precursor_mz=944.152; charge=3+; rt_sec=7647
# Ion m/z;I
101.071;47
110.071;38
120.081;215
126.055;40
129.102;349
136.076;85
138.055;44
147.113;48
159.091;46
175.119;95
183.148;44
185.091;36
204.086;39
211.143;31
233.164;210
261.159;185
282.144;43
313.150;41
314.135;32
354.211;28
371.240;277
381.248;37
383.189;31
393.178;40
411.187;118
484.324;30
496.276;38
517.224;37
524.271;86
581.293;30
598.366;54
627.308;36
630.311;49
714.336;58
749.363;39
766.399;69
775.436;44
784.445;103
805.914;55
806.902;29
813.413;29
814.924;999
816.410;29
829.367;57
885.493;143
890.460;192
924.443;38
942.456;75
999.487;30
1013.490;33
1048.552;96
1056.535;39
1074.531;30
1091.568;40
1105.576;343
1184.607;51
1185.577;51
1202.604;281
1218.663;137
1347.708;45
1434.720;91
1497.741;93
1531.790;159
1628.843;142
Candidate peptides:
1. FLLDSKADPSQPPSELGYTWNIPVR (secure)
Mods: none
Chemical formula: C130H196N32O39
Matched intensity: 75%
Cleavages seen: 15 of 24
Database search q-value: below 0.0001
From protein: Glutamyl aminopeptidase (Enpep, P16406)
Observed mass: 2829.434 Da
Explained peaks: 101.071 Imm-Q, 120.081 Imm-F, 136.076 Imm-Y, 159.091 Imm-W, 175.119 y1, 183.148 internal-IP-CO, 185.091 internal-PS, 211.143 internal-IP, 233.164 a2, 261.159 b2, 282.144 internal-PPS, 313.150 internal-PSQ, 314.135 internal-PSE, 354.211 y3-NH3, 371.240 y3, 411.187 internal-PPSE, 484.324 y4, 524.271 internal-PPSEL, 581.293 internal-PPSELG, 598.366 y5, 766.399 y13^2, 775.436 b7, 784.445 y6, 805.914 y14-H2O^2, 806.902 b15^2, 814.924 y14^2, 885.493 y7, 890.460 b8, 1048.552 y8, 1056.535 b10-H2O, 1105.576 y9, 1185.577 b11-NH3, 1202.604 b11, 1218.663 y10, 1347.708 y11, 1531.790 y13, 1628.843 y14

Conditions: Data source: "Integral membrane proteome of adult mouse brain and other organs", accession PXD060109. The sample was sourced from Mus musculus. Peptides were generated by digestion with trypsin.